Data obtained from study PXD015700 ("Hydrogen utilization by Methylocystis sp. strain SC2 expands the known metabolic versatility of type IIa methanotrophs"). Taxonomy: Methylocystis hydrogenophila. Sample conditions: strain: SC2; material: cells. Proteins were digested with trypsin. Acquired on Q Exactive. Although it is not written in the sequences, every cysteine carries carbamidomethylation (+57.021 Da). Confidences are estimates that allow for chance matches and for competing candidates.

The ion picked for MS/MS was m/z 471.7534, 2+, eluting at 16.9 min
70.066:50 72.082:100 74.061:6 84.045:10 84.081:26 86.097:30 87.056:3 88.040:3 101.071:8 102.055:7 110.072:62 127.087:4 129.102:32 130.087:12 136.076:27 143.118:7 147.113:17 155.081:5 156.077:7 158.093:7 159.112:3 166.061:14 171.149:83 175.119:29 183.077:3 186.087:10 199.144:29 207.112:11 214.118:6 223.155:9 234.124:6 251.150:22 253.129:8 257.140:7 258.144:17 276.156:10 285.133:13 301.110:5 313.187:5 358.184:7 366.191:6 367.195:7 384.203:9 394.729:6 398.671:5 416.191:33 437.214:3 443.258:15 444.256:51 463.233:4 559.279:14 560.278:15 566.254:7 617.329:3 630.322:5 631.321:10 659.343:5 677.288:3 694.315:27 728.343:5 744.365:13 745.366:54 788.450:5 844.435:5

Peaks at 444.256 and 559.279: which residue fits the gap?
Observed difference: 115.023. Matching residue: aspartate (D). Residue mass: 115.027.

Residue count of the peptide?
Length: 9 residues.

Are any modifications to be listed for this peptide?
No, nothing to report.

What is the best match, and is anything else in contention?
{"VVNADPATR": 0.98}

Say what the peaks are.
72.082 = imm V, 171.149 = a2, 444.256 = y4, 70.066 = imm P, 199.144 = b2, 175.119 = y1, 559.279 = y5, 744.365 = y7, 367.195 = b4-NH3, 158.093 = y1-NH3, 74.061 = imm T, 214.118 = y4-NH3++, 630.322 = y6, 313.187 = b3, 88.040 = imm D, 87.056 = imm N

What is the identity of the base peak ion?
The identity of the m/z 72.082 peak is imm V: the immonium ion of valine.